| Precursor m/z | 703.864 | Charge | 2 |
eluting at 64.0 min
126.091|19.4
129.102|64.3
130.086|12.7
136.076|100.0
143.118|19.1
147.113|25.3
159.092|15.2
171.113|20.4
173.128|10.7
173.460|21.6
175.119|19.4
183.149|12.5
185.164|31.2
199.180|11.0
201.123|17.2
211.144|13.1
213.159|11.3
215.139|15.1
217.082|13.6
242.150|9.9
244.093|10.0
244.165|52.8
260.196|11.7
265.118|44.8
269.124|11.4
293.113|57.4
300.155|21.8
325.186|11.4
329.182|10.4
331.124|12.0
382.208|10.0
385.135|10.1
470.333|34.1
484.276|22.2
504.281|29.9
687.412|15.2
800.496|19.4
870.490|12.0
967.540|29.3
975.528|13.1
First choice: YEFPGDDIPIIK
Assignment confidence: 99%
Mods: none; Intensity explained: 47%; Cleavages seen: 6 of 11; Measured neutral mass: 1405.713 Da; Specificity: one end was not made by the enzyme
Identified fragments: 136.076 is immonium Y, 129.102 is y1-18, 293.113 is b2, 265.118 is a2, 470.333 is y4, 967.540 is y9, 147.113 is y1, 484.276 is y9(2+), 130.086 is y1-17, 870.490 is y8, 260.196 is y2, 385.135 is int. PGDD

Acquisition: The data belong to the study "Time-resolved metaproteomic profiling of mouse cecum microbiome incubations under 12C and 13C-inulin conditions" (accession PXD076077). Cecal microbial cells incubated anaerobically at 37 °C in 10-fold diluted Gifu medium with 4 g/l inulin or U-13C-inulin; proteins trypsin-digested; label-free DDA LC-MS/MS on Orbitrap Fusion. Protein cleavage by trypsin. The instrument in this experiment was Orbitrap Fusion; ions were fragmented by HCD.